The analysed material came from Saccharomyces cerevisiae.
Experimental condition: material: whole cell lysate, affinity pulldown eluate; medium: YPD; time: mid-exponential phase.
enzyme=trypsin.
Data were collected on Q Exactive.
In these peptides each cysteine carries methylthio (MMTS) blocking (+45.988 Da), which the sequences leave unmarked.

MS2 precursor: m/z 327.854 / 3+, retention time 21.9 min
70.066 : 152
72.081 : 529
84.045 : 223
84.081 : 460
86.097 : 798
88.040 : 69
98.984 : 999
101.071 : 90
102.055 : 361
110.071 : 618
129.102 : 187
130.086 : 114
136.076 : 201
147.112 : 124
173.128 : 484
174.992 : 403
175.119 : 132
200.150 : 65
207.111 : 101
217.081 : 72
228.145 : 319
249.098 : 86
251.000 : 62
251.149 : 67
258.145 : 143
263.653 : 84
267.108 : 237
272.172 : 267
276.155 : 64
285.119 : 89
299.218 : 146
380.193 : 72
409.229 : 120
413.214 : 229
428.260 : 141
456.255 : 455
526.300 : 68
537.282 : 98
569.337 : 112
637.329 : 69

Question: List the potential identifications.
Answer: RAVEIHEK
Conf.: high, 99%

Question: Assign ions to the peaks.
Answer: 72.081 (V immonium), 84.045 (E-H2O immonium), 84.081 (K-NH3 immonium), 86.097 (L/I immonium), 102.055 (E immonium), 110.071 (H immonium), 129.102 (y1-H2O), 130.086 (y1-NH3), 147.112 (y1), 200.150 (a2), 207.111 (y3(2+)), 228.145 (b2), 249.098 (HE-H2O internal), 251.149 (IH internal), 258.145 (y2-H2O), 263.653 (y4(2+)), 267.108 (HE internal), 276.155 (y2), 299.218 (a3), 380.193 (EIH internal), 413.214 (y3), 428.260 (a4), 456.255 (b4), 526.300 (y4), 569.337 (b5), 637.329 (y5-H2O)

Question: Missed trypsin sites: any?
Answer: The enzyme failed to cut after R1, giving a count of 1.

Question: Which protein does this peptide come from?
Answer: Clathrin light chain (CLC1, P17891), residues 128 to 135.

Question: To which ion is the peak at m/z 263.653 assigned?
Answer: The peak at m/z 263.653 is assigned to y4(2+), which represents the last 4 residues (IHEK), charge 2+.